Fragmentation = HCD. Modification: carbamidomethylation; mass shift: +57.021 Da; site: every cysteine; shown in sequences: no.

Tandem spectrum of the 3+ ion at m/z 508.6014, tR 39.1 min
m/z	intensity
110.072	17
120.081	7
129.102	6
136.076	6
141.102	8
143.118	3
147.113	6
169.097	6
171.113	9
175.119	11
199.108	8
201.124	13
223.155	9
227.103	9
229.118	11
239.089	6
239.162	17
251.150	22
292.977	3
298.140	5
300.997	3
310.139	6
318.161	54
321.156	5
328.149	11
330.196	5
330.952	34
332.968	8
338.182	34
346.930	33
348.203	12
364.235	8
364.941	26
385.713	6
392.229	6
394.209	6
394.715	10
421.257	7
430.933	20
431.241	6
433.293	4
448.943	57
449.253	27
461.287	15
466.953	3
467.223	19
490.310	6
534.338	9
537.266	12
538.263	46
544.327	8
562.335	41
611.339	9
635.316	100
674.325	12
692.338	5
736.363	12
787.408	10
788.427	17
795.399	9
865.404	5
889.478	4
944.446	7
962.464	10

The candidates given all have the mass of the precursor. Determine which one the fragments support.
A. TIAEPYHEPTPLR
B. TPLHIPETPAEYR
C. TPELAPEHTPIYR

TPLHIPETPAEYR, labeled B. How many b and y ions match? 1 for A, 16 for B and 5 for C.

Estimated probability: 99%
Explained peaks:
imm H: 110.072
imm Y: 136.076
int. PA-CO: 141.102
int. PA: 169.097
a2: 171.113
y1: 175.119
b2: 199.108
int. LH-CO: 223.155
int. PE: 227.103
int. LH: 251.150
int. PAE: 298.140
int. PET-H2O: 310.139
y5^2: 318.161
y2-NH3: 321.156
int. PET: 328.149
b6^2: 330.196
y2: 338.182
int. PLH: 348.203
int. LHI: 364.235
b7-H2O^2: 385.713
b7^2: 394.715
a4: 421.257
b4-H2O: 431.241
b4: 449.253
int. PLHI: 461.287
y3: 467.223
a5: 534.338
y4: 538.263
b5-H2O: 544.327
b5: 562.335
y5: 635.316
y6: 736.363
b7: 788.427
y7: 865.404
b8: 889.478
y8-H2O: 944.446
y8: 962.464